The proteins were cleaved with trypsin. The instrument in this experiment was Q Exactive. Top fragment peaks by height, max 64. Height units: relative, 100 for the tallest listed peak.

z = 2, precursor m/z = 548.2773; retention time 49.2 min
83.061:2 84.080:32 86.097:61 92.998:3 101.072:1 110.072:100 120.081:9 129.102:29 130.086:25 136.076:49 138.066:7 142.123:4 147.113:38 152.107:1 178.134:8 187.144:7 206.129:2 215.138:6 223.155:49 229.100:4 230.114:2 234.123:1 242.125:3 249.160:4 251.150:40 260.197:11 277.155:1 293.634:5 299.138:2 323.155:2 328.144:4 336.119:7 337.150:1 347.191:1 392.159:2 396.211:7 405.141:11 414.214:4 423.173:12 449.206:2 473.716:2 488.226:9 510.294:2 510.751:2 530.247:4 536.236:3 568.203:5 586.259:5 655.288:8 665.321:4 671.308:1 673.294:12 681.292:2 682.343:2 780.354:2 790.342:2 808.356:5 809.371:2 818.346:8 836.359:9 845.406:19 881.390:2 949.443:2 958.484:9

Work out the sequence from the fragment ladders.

Converting the precursor at m/z 548.2773 (2+) to neutral mass gives 1094.540 Da.

For the y series, read from the C-terminus and start from water plus a proton (19.018):
y1 147.113: +128.095 = K
y2 260.197: +113.084 = L/I
y4 510.294: +250.097 = perhaps S + Y (order unknown)
y5 682.343: +172.049 = D(+57.02)
y6 845.406: +163.063 = Y
y7 958.484: +113.078 = L/I
From the last y ion to the intact peptide (MH+): 137.06 = H

In the b series, reading runs from the N-terminus and begins at a proton (1.007):
b2 251.150: +250.143 = perhaps H + L/I (order unknown)
b3 414.214: +163.064 = Y
b4 586.259: +172.045 = D(+57.02)
b5 673.294: +87.035 = S
b6 836.359: +163.065 = Y
b7 949.443: +113.084 = L/I
Remaining mass between the last b ion and MH+ - H2O: 128.09 = K

The peptide that matches is HLYD[Carbamidomethyl]SYIK, with a calculated mass of 1094.540 Da. Telling L from I takes more than these masses.

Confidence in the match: 90%
Peak annotations: {"147.113": "y1", "260.197": "y2", "510.294": "y4", "682.343": "y5", "845.406": "y6", "958.484": "y7", "251.150": "b2", "414.214": "b3", "586.259": "b4", "293.634": "b4^2", "673.294": "b5", "337.150": "b5^2", "836.359": "b6", "949.443": "b7", "129.102": "y1-H2O", "130.086": "y1-NH3", "665.321": "y5-NH3", "655.288": "b5-H2O", "328.144": "b5-H2O^2", "818.346": "b6-H2O", "223.155": "a2", "249.160": "LY-CO internal", "277.155": "LY internal", "336.119": "YD[Carbamidomethyl] internal", "449.206": "LYD[Carbamidomethyl] internal", "536.236": "LYD[Carbamidomethyl]S internal", "84.080": "imm(K-NH3)", "86.097": "imm(L/I)", "110.072": "imm(H)", "136.076": "imm(Y)"}